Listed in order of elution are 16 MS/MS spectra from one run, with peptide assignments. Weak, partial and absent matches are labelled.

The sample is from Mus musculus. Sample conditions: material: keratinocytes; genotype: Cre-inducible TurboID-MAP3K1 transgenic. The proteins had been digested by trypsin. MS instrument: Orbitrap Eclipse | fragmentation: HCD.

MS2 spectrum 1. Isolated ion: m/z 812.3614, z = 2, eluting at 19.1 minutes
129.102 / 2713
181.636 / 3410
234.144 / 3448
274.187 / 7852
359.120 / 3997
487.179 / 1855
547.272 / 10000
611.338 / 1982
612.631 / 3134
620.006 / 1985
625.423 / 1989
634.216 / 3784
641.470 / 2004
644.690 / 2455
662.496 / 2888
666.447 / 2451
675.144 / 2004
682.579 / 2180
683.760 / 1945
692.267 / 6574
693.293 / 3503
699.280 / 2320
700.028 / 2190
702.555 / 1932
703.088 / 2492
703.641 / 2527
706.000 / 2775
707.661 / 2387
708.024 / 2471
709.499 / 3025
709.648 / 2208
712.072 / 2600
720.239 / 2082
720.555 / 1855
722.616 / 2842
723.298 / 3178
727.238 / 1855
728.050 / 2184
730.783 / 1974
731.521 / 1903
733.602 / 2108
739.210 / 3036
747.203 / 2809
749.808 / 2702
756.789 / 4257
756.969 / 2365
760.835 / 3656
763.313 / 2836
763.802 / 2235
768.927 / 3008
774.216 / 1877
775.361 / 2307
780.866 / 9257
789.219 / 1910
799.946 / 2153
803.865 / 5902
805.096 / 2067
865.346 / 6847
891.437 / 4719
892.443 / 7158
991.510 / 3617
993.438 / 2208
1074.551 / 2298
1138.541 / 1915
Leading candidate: [+27.9949]-SNEQM[+15.9949]VSEKPSESK (0.40); else other (0.60)
Fragment annotation: 129.10 is y1-H2O, 234.14 is y2, 359.12 is b3, 487.18 is b4, 547.27 is y5, 634.22 is b5, 891.44 is y8

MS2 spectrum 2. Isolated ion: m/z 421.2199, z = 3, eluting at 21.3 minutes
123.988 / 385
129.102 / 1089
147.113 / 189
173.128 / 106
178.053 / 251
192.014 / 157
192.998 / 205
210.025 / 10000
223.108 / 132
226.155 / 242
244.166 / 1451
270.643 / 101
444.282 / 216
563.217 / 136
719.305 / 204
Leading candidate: [+57.0215]-VKGDM[+15.9949]DVTVPK (0.25); else VKGDM[+15.9949]D[+57.0215]VTVPK (0.05); else VKGD[+57.0215]M[+15.9949]DVTVPK (0.05); else other (0.65)
Fragment annotation (first sequence): 129.10 is a1, 147.11 is y1, 226.16 is y2-H2O, 244.17 is y2, 444.28 is y4, 719.31 is b6

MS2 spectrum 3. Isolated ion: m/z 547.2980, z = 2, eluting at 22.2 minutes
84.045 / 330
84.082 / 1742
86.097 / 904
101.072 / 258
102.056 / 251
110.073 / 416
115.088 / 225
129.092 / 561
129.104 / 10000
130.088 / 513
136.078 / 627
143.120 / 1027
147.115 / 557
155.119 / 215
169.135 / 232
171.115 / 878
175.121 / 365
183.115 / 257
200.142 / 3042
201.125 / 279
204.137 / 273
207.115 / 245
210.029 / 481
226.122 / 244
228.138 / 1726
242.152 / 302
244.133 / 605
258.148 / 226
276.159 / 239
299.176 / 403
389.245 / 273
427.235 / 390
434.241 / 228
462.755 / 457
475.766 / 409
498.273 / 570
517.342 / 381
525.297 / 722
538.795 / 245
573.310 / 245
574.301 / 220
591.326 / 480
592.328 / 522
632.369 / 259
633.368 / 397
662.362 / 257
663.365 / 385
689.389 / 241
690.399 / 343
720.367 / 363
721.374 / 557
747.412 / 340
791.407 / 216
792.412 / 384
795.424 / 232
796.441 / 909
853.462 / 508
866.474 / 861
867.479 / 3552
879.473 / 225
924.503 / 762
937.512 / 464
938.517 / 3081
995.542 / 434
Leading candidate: unknown

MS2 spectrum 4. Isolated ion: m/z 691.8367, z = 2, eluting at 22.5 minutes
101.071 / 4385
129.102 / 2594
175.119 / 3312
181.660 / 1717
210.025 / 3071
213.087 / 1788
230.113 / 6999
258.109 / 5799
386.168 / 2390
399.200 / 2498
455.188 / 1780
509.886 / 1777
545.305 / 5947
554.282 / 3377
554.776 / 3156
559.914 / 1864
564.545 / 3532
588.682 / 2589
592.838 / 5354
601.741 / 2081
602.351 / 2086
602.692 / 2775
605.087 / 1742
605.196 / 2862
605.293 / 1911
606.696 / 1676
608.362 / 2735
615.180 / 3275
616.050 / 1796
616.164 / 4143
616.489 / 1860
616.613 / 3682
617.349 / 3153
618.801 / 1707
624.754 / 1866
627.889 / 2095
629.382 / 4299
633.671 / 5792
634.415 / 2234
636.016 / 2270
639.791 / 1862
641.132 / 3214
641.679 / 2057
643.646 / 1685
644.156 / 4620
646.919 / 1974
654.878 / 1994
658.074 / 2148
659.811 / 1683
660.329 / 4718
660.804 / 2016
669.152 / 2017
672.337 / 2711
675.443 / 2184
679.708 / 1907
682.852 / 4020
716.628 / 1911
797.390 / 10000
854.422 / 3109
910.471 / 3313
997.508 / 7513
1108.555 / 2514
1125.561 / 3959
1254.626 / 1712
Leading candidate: AE[+57.0215]QSLHDLQER (0.40); else [+57.0215]-AEQSLHDLQER (0.30); else other (0.30)
Fragment annotation (first sequence): 101.07 is immonium Q, 175.12 is y1, 230.11 is a2, 258.11 is b2, 386.17 is b3, 399.20 is y6^2, 455.19 is b4-H2O, 545.31 is y4, 554.28 is y9-H2O^2, 554.78 is y9-NH3^2, 660.33 is y5, 797.39 is y6, 910.47 is y7, 997.51 is y8, 1125.56 is y9

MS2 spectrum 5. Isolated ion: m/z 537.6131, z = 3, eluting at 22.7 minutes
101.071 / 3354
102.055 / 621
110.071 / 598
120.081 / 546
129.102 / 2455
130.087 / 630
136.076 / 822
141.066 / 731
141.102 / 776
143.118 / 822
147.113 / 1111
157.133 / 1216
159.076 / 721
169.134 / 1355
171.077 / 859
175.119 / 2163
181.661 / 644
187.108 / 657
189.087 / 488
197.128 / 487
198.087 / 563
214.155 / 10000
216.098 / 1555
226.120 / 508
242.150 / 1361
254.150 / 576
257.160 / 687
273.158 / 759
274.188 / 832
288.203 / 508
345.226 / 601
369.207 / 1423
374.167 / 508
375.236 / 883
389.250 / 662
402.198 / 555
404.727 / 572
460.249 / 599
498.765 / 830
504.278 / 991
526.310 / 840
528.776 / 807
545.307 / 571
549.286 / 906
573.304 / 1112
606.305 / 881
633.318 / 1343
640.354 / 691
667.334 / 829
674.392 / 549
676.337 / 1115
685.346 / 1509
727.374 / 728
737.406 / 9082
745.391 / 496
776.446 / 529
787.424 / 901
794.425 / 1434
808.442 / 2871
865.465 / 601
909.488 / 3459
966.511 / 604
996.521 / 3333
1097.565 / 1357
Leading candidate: no reliable match

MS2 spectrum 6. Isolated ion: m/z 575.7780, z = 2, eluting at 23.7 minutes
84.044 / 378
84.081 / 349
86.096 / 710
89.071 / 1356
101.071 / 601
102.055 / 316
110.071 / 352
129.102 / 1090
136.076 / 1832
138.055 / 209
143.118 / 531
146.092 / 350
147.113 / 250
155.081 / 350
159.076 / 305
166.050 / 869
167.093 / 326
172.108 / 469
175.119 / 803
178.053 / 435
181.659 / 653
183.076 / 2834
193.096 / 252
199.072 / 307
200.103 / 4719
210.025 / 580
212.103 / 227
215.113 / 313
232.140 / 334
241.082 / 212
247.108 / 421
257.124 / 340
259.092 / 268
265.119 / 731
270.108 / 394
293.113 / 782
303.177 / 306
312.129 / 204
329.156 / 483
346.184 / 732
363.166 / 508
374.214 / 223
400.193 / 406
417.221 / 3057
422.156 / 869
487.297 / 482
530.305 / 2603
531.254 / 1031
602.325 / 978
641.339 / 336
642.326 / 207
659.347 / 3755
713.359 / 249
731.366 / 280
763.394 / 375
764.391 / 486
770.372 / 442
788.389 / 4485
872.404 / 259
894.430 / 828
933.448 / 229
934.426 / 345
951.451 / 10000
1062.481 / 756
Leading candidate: AQYED[+57.0215]IAQR (0.75); else other (0.25)
Fragment annotation: 84.04 is immonium E-H2O, 86.10 is immonium L/I, 101.07 is immonium Q, 102.06 is immonium E, 136.08 is immonium Y, 172.11 is a2, 175.12 is y1, 183.08 is b2-NH3, 200.10 is b2, 265.12 is internal-YE-CO, 293.11 is internal-YE, 303.18 is y2, 363.17 is b3, 374.21 is y3, 487.30 is y4, 531.25 is y8-H2O^2, 641.34 is y5-H2O, 642.33 is y5-NH3, 659.35 is y5, 770.37 is y6-H2O, 788.39 is y6, 933.45 is y7-H2O, 934.43 is y7-NH3, 951.45 is y7, 1062.48 is y8-NH3

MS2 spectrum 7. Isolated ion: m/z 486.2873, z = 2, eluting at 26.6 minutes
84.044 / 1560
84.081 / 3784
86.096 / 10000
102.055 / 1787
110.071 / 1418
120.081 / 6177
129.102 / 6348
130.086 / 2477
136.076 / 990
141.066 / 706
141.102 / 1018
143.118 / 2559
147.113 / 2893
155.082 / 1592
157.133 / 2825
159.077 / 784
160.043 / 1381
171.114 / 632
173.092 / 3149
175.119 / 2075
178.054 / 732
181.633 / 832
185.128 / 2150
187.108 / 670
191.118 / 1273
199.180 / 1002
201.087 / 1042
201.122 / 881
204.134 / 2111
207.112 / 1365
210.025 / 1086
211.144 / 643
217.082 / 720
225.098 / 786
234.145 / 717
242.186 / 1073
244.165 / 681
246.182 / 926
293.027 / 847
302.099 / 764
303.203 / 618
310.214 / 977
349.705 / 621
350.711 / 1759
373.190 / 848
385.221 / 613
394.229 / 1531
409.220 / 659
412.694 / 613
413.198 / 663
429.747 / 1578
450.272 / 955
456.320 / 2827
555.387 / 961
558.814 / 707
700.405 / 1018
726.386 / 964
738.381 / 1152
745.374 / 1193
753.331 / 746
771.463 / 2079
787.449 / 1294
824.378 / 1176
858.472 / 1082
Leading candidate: no peptide assigned

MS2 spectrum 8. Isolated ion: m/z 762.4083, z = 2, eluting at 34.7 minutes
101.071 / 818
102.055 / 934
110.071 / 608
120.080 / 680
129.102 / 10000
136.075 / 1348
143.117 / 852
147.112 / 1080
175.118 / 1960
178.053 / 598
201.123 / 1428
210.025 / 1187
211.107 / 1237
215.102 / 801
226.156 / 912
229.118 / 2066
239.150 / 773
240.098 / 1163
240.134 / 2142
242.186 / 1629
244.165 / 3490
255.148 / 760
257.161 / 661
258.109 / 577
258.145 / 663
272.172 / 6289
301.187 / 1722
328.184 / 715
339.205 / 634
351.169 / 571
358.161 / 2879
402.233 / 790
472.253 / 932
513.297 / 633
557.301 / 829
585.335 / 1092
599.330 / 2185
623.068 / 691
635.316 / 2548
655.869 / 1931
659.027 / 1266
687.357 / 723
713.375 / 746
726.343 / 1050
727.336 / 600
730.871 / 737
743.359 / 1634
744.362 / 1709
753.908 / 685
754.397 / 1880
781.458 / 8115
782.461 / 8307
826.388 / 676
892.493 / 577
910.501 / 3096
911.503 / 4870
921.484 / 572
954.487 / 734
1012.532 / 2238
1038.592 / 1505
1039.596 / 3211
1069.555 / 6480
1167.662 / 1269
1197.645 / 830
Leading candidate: [+27.9949]-SLEQKEPVLAEPR (0.85); else other (0.15)
Fragment annotation: 101.07 is immonium Q, 102.06 is immonium E, 175.12 is y1, 201.12 is a2, 211.11 is b2-H2O, 229.12 is b2, 255.15 is y2-NH3, 272.17 is y2, 358.16 is b3, 472.25 is y4, 585.34 is y5, 743.36 is b6, 781.46 is y7, 892.49 is y8-H2O, 910.50 is y8, 1038.59 is y9

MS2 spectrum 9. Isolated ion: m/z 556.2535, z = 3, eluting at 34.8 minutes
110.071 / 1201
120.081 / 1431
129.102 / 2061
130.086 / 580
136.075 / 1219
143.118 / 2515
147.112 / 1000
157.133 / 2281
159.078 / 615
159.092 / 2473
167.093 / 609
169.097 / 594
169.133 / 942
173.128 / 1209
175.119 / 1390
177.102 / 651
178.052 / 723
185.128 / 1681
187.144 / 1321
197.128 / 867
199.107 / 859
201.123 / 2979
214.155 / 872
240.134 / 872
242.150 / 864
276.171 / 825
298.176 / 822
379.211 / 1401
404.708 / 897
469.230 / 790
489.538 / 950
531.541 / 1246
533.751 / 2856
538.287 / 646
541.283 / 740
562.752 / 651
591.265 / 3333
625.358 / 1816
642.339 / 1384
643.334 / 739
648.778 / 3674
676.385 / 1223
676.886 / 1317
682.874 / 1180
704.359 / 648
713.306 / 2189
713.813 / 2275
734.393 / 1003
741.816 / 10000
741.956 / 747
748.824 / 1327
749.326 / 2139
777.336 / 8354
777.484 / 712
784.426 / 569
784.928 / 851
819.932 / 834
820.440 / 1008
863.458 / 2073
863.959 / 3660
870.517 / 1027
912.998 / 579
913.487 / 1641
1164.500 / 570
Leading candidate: IAWDDEETRD[+57.0215]GFR (0.65); else IAWDDEE[+57.0215]TRDGFR (0.05); else other (0.30)
Fragment annotation (first sequence): 120.08 is immonium F, 157.13 is a2, 159.09 is immonium W, 175.12 is y1, 185.13 is b2, 379.21 is y3, 404.71 is y6^2, 469.23 is y7^2, 533.75 is y8^2, 591.27 is y9^2, 648.78 is y10^2, 741.82 is y11^2, 777.34 is y12^2, 1164.50 is y9-NH3

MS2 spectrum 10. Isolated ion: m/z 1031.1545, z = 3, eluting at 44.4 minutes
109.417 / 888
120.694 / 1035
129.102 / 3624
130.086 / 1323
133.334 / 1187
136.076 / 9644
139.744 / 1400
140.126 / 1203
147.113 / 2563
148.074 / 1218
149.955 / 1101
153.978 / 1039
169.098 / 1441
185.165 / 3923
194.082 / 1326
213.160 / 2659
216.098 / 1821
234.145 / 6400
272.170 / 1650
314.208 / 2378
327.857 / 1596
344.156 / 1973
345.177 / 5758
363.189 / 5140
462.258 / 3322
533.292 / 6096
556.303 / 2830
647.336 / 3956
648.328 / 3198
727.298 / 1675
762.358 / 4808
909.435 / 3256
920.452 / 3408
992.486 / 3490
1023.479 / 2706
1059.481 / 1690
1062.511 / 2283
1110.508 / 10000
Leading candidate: VITNQYNSPTGLYSSENISNFN[+0.9840]NAVESK (0.65); else VITNQYNSPTGLYSSENISNFNN[+0.9840]AVESK (0.35)
Fragment annotation (first sequence): 129.10 is y1-H2O, 130.09 is y1-NH3, 136.08 is immonium Y, 147.11 is y1, 185.17 is a2, 213.16 is b2, 216.10 is internal-TN, 234.15 is y2, 314.21 is b3, 344.16 is internal-TNQ, 345.18 is y3-H2O, 363.19 is y3, 462.26 is y4, 533.29 is y5, 556.30 is b5, 647.34 is y6, 762.36 is y7, 909.44 is y8, 920.45 is b8, 1023.48 is y9, 1110.51 is y10

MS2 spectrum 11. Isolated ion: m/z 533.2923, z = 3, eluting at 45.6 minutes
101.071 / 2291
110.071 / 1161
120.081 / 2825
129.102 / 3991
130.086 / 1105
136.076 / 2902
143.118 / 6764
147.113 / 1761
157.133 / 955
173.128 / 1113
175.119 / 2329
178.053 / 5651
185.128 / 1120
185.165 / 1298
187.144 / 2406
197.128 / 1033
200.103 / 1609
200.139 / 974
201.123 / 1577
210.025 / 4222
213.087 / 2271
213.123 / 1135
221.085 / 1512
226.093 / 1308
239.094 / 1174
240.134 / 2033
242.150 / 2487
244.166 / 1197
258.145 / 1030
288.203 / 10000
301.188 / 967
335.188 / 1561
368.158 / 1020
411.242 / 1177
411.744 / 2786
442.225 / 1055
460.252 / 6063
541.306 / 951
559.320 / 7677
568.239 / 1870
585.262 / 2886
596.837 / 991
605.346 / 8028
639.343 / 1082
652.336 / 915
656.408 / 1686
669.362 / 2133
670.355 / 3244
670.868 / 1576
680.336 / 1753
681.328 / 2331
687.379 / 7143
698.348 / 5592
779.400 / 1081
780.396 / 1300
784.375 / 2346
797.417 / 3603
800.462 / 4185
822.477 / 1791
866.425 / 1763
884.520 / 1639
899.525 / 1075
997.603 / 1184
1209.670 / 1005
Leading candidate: QQQEALVLQVGDLR with an M+1 precursor (0.90)
Fragment annotation: 101.07 is a1, 157.13 is internal-AL-CO, 175.12 is y1, 185.13 is internal-AL, 242.15 is internal-LQ, 288.20 is y2, 335.19 is y6-H2O^2, 368.16 is b3-NH3, 460.25 is y4, 541.31 is y5-H2O, 559.32 is y5, 568.24 is b5-NH3, 585.26 is b5, 669.36 is y6-H2O, 670.36 is y6-NH3, 680.34 is b6-H2O, 681.33 is b6-NH3, 687.38 is y6, 698.35 is b6, 779.40 is b7-H2O, 780.40 is b7-NH3, 797.42 is b7, 800.46 is y7, 899.53 is y8

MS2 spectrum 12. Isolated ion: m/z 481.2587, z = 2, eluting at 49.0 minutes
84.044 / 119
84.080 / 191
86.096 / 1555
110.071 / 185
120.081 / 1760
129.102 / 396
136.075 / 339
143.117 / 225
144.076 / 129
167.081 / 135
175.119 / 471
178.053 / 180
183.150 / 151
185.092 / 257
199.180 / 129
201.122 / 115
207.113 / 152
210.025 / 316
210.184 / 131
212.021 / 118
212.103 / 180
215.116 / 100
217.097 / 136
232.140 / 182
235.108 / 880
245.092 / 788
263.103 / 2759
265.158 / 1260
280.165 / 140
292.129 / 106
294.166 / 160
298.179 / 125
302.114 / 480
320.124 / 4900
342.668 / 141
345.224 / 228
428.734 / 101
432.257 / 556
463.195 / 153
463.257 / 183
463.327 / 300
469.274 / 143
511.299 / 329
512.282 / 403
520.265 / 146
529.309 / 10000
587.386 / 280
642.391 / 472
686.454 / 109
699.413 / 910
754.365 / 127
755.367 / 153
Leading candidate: [+27.9949]-SFGLPSIGR (0.85); else other (0.15)
Fragment annotation: 86.10 is immonium L/I, 120.08 is immonium F, 167.08 is internal-PS-H2O, 175.12 is y1, 185.09 is internal-PS, 201.12 is internal-SI, 215.12 is y2-NH3, 232.14 is y2, 235.11 is a2, 245.09 is b2-H2O, 263.10 is b2, 265.16 is y5^2, 292.13 is a3, 302.11 is b3-H2O, 320.12 is b3, 345.22 is y3, 432.26 is y4, 511.30 is y5-H2O, 512.28 is y5-NH3, 529.31 is y5, 642.39 is y6, 699.41 is y7

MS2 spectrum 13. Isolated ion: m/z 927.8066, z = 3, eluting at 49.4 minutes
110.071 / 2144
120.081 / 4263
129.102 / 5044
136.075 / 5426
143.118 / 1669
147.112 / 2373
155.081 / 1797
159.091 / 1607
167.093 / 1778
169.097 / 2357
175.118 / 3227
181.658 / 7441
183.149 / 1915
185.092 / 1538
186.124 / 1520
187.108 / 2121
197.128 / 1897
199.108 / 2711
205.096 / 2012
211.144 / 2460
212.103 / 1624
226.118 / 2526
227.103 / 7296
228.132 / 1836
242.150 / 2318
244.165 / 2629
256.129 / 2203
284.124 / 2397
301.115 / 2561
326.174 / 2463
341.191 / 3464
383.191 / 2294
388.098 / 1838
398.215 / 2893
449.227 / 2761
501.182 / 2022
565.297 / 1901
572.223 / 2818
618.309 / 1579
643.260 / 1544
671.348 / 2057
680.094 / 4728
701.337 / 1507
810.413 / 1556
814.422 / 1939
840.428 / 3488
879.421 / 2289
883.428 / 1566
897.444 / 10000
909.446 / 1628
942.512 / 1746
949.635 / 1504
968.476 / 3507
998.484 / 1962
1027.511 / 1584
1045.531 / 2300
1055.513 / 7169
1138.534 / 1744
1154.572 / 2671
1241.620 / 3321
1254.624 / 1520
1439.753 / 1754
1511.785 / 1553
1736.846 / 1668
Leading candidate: FGVSAGLDGQIPEVGLSVSAPESSVGH[+57.0215]K (0.40); else other (0.60)
Fragment annotation: 110.07 is immonium H, 120.08 is immonium F, 129.10 is y1-H2O, 147.11 is y1, 205.10 is b2, 242.15 is internal-AGL, 256.13 is internal-SAP, 301.12 is internal-DGQ, 341.19 is y2, 383.19 is internal-PEVG, 398.22 is y3, 449.23 is y8^2, 671.35 is y6, 879.42 is y8-H2O, 897.44 is y8, 968.48 is y9, 1027.51 is b11-H2O, 1045.53 is b11, 1055.51 is y10, 1154.57 is y11, 1241.62 is y12, 1254.62 is b13-NH3

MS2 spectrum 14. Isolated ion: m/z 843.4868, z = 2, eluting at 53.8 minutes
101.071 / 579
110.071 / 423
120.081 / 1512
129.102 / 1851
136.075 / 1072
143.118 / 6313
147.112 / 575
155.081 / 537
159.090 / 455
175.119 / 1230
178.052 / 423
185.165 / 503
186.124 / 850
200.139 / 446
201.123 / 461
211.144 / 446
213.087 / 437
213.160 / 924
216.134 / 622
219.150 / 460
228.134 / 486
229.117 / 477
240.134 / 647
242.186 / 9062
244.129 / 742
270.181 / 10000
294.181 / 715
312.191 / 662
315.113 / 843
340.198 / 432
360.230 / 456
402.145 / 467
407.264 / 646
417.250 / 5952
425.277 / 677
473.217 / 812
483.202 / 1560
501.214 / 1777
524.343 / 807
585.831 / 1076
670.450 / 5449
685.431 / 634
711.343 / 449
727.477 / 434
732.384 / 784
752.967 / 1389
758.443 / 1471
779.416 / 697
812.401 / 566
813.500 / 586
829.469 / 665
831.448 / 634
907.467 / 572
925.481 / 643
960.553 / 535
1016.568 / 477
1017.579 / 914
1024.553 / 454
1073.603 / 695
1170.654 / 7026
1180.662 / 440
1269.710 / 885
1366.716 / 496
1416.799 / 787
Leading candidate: [+57.0215]-IVFVPGC[+57.0215]SVPLTIVK (0.65); else other (0.35)
Fragment annotation: 120.08 is immonium F, 129.10 is y1-H2O, 143.12 is a1, 147.11 is y1, 155.08 is internal-PG, 185.17 is internal-IV-CO, 211.14 is internal-PL, 213.16 is internal-IV, 242.19 is a2, 270.18 is b2, 294.18 is internal-PLT-H2O, 312.19 is internal-PLT, 315.11 is internal-PGC[+57.0215], 402.15 is internal-PGC[+57.0215]S, 417.25 is b3, 425.28 is internal-PLTI, 501.21 is internal-PGC[+57.0215]SV, 524.34 is internal-PLTIV, 585.83 is y11^2, 670.45 is y6, 1073.60 is y10, 1170.65 is y11, 1416.80 is y13

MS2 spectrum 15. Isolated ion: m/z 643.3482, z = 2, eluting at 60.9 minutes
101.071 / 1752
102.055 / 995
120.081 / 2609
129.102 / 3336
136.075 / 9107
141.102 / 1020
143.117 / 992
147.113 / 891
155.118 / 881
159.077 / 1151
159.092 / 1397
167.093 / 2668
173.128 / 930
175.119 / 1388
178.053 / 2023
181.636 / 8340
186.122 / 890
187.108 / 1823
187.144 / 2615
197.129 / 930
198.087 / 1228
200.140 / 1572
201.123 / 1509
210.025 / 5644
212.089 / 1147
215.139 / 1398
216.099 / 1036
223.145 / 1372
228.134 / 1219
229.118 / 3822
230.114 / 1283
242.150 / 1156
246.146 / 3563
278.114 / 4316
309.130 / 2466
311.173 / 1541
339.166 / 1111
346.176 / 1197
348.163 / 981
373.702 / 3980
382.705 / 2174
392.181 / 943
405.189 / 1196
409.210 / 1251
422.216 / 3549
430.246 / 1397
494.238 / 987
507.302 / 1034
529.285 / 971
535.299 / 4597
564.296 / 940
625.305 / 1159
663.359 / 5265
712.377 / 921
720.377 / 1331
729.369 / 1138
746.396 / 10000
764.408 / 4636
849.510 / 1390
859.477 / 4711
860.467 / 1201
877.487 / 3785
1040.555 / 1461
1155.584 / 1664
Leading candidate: H[+57.0215]NLLQTLYNI (0.45); else [+57.0215]-HNLLQTLYNI (0.25); else other (0.30)
Fragment annotation (first sequence): 101.07 is immonium Q, 136.08 is immonium Y, 167.09 is a1, 187.14 is internal-TL-CO, 197.13 is internal-TL-H2O, 215.14 is internal-TL, 228.13 is y2-H2O, 229.12 is y2-NH3, 230.11 is internal-QT, 242.15 is internal-LQ, 246.15 is y2, 278.11 is internal-YN, 309.13 is b2, 373.70 is b6-H2O^2, 382.71 is b6^2, 392.18 is y3-NH3, 405.19 is b3-NH3, 409.21 is y3, 422.22 is b3, 430.25 is b7-H2O^2, 507.30 is a4, 535.30 is b4, 663.36 is b5, 746.40 is b6-H2O, 764.41 is b6, 859.48 is b7-H2O, 860.47 is b7-NH3, 877.49 is b7, 1040.56 is b8

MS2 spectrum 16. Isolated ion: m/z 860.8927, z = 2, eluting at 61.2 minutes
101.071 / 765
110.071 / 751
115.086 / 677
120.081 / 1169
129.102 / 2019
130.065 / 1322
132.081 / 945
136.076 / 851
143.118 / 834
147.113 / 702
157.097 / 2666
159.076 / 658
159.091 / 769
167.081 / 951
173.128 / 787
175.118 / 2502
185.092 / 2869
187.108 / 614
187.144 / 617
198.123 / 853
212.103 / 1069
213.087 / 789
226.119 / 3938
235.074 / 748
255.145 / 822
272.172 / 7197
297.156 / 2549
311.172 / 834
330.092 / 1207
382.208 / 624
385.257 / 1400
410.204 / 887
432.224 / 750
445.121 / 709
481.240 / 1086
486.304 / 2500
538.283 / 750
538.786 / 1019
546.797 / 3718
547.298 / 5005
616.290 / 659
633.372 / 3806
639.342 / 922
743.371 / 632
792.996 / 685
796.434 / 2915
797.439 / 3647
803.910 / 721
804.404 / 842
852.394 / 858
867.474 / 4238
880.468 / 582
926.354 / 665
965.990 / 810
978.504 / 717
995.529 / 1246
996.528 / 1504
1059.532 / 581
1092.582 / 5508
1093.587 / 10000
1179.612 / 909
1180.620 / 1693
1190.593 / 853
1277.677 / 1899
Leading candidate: C[+39.9949]WDPSPQAYFTLPR (0.75); else other (0.25)
Fragment annotation: 101.07 is immonium Q, 120.08 is immonium F, 136.08 is immonium Y, 157.10 is internal-PS-CO, 159.09 is immonium W, 167.08 is internal-PS-H2O, 175.12 is y1, 185.09 is internal-PS, 198.12 is internal-PQ-CO, 213.09 is internal-DP, 226.12 is internal-PQ, 255.15 is y2-NH3, 272.17 is y2, 297.16 is internal-PQA, 330.09 is b2, 385.26 is y3, 410.20 is internal-PSPQ, 445.12 is b3, 481.24 is internal-PSPQA, 486.30 is y4, 538.28 is y9-NH3^2, 546.80 is y9^2, 547.30 is y9^2 isotope, 633.37 is y5, 796.43 is y6, 867.47 is y7, 978.50 is y8-NH3, 995.53 is y8, 996.53 is y8 isotope, 1092.58 is y9, 1179.61 is y10